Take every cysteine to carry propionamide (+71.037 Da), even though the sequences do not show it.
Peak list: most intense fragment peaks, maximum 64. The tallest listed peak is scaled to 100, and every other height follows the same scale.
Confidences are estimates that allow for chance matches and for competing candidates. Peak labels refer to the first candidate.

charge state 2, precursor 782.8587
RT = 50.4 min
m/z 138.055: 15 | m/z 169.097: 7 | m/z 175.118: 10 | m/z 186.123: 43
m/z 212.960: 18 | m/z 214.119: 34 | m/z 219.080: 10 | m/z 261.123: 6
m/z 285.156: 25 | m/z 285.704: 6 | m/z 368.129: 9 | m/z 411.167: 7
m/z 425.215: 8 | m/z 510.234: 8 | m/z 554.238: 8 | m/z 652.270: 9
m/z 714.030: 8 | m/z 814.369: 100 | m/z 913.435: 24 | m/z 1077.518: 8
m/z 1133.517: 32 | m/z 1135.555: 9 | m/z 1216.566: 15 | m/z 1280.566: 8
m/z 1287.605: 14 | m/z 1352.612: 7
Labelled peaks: y1 +R (175.12); y3 +YS (425.22); y6 +PYE (814.37); y7 +V (913.44); y9 +GY (1133.52); y10 +M[Oxidation] (1280.57); b2 +NV (214.12); b3 +A (285.16); b6 +M[Oxidation]GY (652.27); a2 (186.12); int(AM[Oxidation]) (219.08); int(PY) (261.12)
Leading candidate: NVAM[Oxidation]GYVPYEYSR
Estimated confidence: 99%
Modifications: oxidation on M4; Molecular formula: C70H101N17O22S; Precursor error: +0.0 ppm; Explained intensity: 69%; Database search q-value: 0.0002; Species: Bos taurus; Stretches of unproven order: N1-V2, G5-Y6, P8-E10, Y11-S12

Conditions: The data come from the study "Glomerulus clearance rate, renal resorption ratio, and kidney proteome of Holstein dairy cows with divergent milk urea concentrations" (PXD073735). Material from Bos taurus was analysed. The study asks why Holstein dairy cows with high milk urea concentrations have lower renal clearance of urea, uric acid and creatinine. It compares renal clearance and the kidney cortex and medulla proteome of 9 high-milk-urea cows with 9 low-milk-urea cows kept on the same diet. Recorded for this sample: strain: German Holstein; material: kidney cortex and medulla; medium: total mixed ration, 15% crude protein. Proteins were cut into peptides with trypsin. MS used: Q Exactive HF.